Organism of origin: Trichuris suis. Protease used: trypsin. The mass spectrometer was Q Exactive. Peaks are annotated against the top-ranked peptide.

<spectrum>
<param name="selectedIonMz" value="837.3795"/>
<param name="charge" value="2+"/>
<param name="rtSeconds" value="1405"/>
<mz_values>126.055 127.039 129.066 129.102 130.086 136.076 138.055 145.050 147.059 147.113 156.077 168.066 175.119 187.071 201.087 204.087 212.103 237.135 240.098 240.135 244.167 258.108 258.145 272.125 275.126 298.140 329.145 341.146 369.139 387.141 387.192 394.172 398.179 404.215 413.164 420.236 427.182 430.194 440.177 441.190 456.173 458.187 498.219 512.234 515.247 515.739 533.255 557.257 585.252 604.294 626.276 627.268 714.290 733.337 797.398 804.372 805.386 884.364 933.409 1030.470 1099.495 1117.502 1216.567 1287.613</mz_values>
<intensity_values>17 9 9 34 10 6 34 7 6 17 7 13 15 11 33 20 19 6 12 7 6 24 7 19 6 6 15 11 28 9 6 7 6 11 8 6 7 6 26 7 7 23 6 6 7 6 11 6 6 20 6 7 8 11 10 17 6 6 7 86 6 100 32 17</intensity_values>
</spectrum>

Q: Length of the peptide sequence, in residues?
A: Number of residues: 16.

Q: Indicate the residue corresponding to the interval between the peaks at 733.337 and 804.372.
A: The gap is 71.035, which matches alanine (A), residue mass 71.037.

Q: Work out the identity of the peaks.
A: y(1) +K 147.113 | y(3) +QE 404.215 | y(4) +E 533.255 | y(5) +A 604.294 | y(6) +E 733.337 | y(7) +A 804.372 | y(8) +E 933.409 | y(9) +P 1030.470 | y(9)(2+) 515.739 | y(10) +S 1117.502 | y(11) +V 1216.567 | y(12) +A 1287.613 | b(2) +EG 187.071 | b(3) +A 258.108 | b(5) +EA 458.187 | b(6) +V 557.257 | y(1)-H2O 129.102 | y(1)-NH3 130.086 | y(2)-H2O 258.145 | y(3)-NH3 387.192 | y(4)-H2O 515.247 | y(10)-H2O 1099.495 | b(3)-H2O 240.098 | b(4)-H2O 369.139 | b(5)-H2O 440.177 | b(7)-H2O 626.276 | a(5) 430.194 | internal GA 129.066 | internal AE 201.087 | internal AEA 272.125 | internal PEA 298.140 | internal AEQ 329.145 | internal PEAE 427.182 | internal PEAEA 498.219

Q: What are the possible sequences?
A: EGAEAVSPEAEAEQEK (almost certain, 99%)

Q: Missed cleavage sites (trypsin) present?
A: Count: 0.

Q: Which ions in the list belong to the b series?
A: b2, b3, b5 and b6.